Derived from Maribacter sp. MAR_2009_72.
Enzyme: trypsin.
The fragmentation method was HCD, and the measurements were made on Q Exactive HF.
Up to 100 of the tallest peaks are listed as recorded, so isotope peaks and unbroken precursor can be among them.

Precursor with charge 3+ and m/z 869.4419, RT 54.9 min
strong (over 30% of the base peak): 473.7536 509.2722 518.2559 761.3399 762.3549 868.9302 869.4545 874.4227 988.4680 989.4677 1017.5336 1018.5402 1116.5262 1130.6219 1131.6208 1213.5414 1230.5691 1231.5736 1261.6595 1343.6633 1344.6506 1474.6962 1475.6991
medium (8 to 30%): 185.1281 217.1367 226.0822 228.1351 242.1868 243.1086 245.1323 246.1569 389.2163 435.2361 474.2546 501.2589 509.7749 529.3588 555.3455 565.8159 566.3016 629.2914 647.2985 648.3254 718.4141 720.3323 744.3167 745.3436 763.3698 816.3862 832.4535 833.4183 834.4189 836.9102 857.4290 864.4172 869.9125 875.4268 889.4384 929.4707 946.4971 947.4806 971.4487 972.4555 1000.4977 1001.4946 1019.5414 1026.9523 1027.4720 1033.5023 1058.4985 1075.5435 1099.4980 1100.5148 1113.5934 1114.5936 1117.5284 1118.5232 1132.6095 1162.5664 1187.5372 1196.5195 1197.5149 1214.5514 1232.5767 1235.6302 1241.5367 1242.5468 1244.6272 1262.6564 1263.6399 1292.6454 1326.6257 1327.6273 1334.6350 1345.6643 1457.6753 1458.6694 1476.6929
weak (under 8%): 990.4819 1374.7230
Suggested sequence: ALLKEYNNAIM[Oxidation]LNQNLNEEEAR - 0.85; else something else - 0.15
Mods: oxidation on M11
Calculated mass: 2605.2806 Da
Precursor mass error: +8.9 ppm
Bonds covered: 8 of 21
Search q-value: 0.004
Protein: Cytochrome c, mono-and diheme variants (SAMN05192540_0922, A0A1H4KGI1)
Measured neutral mass: 2605.304 Da
Order taken from the database: A1-L2, L3-E5, M11-E20, A21-R22
Peak assignments: b2 at 185.1281 | y2 at 246.1569 | b8^2+ at 473.7536 | b8^2+ 13C at 474.2546 | b9^2+ at 509.2722 | b9^2+ 13C at 509.7749 | b5 at 555.3455 | b10^2+ at 565.8159 | b6 at 718.4141 | b7 at 832.4535 | b8-NH3 at 929.4707 | b8 at 946.4971 | b9-NH3 at 1000.4977 | b9-NH3 13C at 1001.4946 | b9 at 1017.5336 | b9 13C at 1018.5402 | b9 13C2 at 1019.5414 | b10-NH3 at 1113.5934 | b10-NH3 13C at 1114.5936 | b10 at 1130.6219 | b10 13C at 1131.6208